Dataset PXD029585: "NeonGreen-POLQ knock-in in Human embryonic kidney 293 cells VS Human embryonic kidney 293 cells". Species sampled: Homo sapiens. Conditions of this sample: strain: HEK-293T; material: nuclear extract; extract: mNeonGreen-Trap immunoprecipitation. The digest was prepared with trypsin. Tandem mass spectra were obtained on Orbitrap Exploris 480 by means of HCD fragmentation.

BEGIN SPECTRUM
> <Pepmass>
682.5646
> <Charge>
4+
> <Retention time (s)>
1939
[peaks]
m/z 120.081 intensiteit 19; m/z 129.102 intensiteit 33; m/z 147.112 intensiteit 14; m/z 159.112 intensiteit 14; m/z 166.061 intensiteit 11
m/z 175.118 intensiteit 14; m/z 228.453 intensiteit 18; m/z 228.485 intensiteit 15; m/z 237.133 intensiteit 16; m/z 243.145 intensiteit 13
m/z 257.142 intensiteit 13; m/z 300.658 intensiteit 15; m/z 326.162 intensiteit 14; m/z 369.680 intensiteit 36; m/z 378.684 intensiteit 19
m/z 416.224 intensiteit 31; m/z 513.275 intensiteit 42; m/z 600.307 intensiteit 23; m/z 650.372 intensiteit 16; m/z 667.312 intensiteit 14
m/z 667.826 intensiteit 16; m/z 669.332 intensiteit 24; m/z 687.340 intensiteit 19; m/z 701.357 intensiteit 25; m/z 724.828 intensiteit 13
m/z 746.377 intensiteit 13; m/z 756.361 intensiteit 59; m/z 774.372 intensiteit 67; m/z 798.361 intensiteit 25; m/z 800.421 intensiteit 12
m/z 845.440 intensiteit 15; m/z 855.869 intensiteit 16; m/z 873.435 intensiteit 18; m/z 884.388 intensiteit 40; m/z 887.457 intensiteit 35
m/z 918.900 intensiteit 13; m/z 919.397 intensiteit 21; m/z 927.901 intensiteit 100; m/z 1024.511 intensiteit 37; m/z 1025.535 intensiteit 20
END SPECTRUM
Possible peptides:
  RATSPSSSVSGDFDDGHHSVSTPGPSR, 99%
Modifications: none
Elemental formula: C111H171N37O44
Calculated mass: 2726.2281 Da
Mass error: +0.5 ppm
Share of listed intensity explained: 76%
Protein match: Protein polybromo-1 (PBRM1, Q86U86)
Residues: 7-33
Observed mass: 2726.229 Da
Residues whose order the peaks leave open: R1-S4, D15-H17, S21-S26
Identified fragments: 120.08 (immonium F) | 175.12 (y1) | 257.14 (b5++) | 300.66 (b6++) | 378.68 (b8-H2O++) | 416.22 (b4) | 513.28 (b5) | 600.31 (b6) | 667.31 (y13++) | 669.33 (b7-H2O) | 687.34 (b7) | 701.36 (y7) | 724.83 (y14++) | 746.38 (a8) | 756.36 (b8-H2O) | 774.37 (b8) | 798.36 (y15++) | 800.42 (y8) | 845.44 (a9) | 855.87 (y16++) | 873.44 (b9) | 884.39 (y17++) | 887.46 (y9) | 918.90 (y18-H2O++) | 919.40 (y18-NH3++) | 927.90 (y18++) | 1024.51 (y10)